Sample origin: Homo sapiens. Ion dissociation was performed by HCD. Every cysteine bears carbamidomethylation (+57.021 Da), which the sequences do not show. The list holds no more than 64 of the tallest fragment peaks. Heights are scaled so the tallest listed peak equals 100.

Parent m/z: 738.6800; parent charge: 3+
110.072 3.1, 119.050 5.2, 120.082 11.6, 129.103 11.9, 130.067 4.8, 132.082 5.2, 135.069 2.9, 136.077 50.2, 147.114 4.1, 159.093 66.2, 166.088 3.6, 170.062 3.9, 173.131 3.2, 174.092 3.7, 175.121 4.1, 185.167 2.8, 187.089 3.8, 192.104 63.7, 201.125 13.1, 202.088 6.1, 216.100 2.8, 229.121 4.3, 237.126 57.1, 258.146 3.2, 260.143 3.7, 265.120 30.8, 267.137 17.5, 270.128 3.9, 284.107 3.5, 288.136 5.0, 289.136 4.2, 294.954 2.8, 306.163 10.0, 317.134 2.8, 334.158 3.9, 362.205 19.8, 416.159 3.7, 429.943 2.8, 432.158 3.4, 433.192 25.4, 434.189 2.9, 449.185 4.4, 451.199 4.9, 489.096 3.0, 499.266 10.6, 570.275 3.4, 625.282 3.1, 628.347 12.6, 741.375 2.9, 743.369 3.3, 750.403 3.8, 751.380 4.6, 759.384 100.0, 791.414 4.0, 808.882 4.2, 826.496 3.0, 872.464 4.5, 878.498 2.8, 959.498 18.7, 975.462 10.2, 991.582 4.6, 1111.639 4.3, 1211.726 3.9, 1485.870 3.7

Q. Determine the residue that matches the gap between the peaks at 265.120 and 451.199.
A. Gap: 186.079 | Match: tryptophan (W) | Residue mass: 186.079

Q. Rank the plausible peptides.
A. YTWFDWNNQSLPYHSQK
Probability correct: 99%
Next best: none

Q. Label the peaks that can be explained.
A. {"147.11": "y1", "362.21": "y3", "499.27": "y4", "759.38": "y6", "872.46": "y7", "959.50": "y8", "808.88": "y13²⁺", "975.46": "y15²⁺", "265.12": "b2", "451.20": "b3", "129.10": "y1-H2O", "258.15": "y2-NH3", "741.38": "y6-H2O", "433.19": "b3-H2O", "237.13": "a2", "173.13": "int(SL-CO)", "201.13": "int(SL)", "216.10": "int(QS)", "260.14": "int(TW-CO)", "270.13": "int(TW-H2O)", "288.14": "int(TW)", "306.16": "int(WF-CO)", "334.16": "int(WF)", "416.16": "int(DWN)", "449.19": "int(WFD)", "110.07": "imm H", "120.08": "imm F", "136.08": "imm Y", "159.09": "imm W"}

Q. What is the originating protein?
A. B-cell receptor CD22 (CD22, P20273), residues 627 to 643.